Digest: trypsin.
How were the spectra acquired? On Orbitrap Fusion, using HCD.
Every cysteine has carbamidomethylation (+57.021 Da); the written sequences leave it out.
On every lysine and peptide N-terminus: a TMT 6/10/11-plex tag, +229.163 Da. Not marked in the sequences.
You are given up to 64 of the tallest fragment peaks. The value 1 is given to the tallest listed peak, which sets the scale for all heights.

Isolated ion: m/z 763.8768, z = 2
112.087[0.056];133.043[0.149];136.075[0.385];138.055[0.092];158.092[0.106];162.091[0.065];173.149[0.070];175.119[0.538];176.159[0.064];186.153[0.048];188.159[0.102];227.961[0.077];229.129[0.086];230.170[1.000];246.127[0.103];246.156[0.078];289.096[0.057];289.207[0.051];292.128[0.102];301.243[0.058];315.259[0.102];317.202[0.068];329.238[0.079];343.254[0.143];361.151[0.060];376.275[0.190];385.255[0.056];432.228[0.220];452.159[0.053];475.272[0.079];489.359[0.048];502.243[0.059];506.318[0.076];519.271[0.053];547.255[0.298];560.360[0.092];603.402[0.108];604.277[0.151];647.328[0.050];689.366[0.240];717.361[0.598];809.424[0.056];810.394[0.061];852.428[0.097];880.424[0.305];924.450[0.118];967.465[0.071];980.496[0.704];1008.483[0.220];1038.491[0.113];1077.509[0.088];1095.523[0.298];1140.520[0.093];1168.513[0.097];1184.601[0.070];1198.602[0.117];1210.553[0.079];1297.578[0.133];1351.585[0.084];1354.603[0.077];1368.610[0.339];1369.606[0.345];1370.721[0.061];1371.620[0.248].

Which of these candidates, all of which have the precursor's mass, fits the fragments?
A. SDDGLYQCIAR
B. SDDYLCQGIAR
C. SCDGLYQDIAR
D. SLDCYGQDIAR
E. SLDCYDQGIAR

Choose A, SDDGLYQCIAR. Matching b and y ions: 16 for A, 9 for B, 5 for C, 5 for D and 5 for E.

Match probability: 0.99
Explained peaks: 175.12 -> y1 | 246.16 -> y2 | 519.27 -> y4 | 647.33 -> y5 | 810.39 -> y6 | 980.50 -> y8 | 1095.52 -> y9 | 1210.55 -> y10 | 317.20 -> b1 | 432.23 -> b2 | 547.26 -> b3 | 604.28 -> b4 | 717.36 -> b5 | 880.42 -> b6 | 1008.48 -> b7 | 1168.51 -> b8 | 158.09 -> y1-NH3 | 229.13 -> y2-NH3 | 502.24 -> y4-NH3 | 1077.51 -> y9-H2O | 289.21 -> a1 | 689.37 -> a5 | 852.43 -> a6 | 1140.52 -> a8 | 289.10 -> int QC | 292.13 -> int YQ | 452.16 -> int YQC | 112.09 -> imm R-NH3 | 133.04 -> imm C(cam) | 136.08 -> imm Y | 230.17 -> whole tag